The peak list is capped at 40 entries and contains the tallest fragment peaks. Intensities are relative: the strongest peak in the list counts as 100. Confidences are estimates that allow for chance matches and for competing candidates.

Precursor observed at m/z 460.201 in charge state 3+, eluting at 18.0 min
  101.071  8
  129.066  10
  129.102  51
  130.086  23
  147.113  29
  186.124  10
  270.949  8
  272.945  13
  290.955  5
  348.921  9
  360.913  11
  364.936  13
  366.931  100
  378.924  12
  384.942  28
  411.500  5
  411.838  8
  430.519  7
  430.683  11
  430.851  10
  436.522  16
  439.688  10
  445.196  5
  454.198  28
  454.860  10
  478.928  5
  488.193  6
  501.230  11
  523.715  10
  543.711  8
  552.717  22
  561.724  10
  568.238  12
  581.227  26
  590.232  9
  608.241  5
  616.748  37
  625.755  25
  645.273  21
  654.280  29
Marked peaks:
129.10,y1-H2O
616.75,b11^2
654.28,y11^2
147.11,y1
454.20,parent-H2O^3
130.09,y1-NH3
552.72,y9-H2O^2
645.27,y11-H2O^2
436.52,y11^3
430.68,y7-H2O^2
501.23,b5
561.72,y9^2
523.72,b9^2
439.69,y7^2
129.07,b2
101.07,a2
488.19,y8-H2O^2
Candidate: AGKEDIQHEADK + a calcium ion in place of two protons (+37.947 Da) (site open) [90%]
Precursor neutral mass: 1377.581 Da

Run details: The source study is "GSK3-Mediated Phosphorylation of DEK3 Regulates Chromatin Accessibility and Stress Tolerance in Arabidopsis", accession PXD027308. Species: Arabidopsis thaliana. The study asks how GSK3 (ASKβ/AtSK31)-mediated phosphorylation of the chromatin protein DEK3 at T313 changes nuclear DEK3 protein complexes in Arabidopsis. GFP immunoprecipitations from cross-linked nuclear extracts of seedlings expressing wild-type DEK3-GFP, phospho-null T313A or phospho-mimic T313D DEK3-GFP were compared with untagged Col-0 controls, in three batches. Conditions of this sample: material: seedling nuclei; time: 10 days old; genotype: DEK3-GFP wild type; treatment: GFP immunoprecipitation; extract: anti-GFP pull-down of cross-linked nuclear extract. Digest: trypsin. How were the spectra acquired? On Q Exactive, using HCD.